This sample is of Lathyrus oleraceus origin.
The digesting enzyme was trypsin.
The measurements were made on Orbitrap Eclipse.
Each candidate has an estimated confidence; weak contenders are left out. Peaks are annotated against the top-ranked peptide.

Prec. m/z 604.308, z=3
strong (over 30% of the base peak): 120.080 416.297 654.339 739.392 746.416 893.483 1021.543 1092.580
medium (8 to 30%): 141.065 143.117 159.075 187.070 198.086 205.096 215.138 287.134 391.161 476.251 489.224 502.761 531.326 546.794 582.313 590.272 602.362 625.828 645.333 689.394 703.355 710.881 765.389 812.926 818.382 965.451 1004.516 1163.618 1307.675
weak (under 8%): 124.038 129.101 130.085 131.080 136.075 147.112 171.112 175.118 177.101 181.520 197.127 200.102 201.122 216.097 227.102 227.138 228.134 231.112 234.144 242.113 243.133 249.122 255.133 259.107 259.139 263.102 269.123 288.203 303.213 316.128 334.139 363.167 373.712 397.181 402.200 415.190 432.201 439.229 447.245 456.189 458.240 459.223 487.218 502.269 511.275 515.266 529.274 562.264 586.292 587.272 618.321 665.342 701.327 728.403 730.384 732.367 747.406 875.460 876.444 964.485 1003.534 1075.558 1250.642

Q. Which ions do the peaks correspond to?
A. 120.080 imm. F, 129.101 y1-H2O, 130.085 y1-NH3, 143.117 int(GI-CO), 147.112 y1, 159.075 a2, 171.112 int(GI), 177.101 int(FG-CO), 187.070 b2, 198.086 int(GSA-H2O), 200.102 int(AQ), 205.096 int(FG), 216.097 int(GSA), 228.134 int(GIG), 287.134 int(GSAA), 303.213 y2, 316.128 b3-H2O, 334.139 b3, 363.167 a4, 373.712 y7++, 391.161 b4, 416.297 y3, 447.245 y8++, 502.269 y9-H2O++, 502.761 y9-NH3++, 511.275 y9++, 531.326 y4, 546.794 y10++, 582.313 y11++, 602.362 y5, 625.828 y12++, 645.333 y13-H2O++, 654.339 y13++, 689.394 y6, 701.327 b8-H2O, 710.881 y14++, 728.403 y7-H2O, 730.384 y15-H2O++, 739.392 y15++, 746.416 y7, 812.926 y16++, 893.483 y8, 1003.534 y9-H2O, 1004.516 y9-NH3, 1021.543 y9, 1075.558 y10-NH3, 1092.580 y10, 1163.618 y11, 1250.642 y12, 1307.675 y13

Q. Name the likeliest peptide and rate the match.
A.
  GEFGIGSAAQFGSADLRK: 99%
Probably mixed in: EIFDITGPC(cam)R, charge 2, m/z 604.29; its peaks: 175.118 y1, 243.133 b2, 432.201 y3, 489.224 y4, 590.272 y5, 703.355 y6, 818.382 y7, 965.451 y8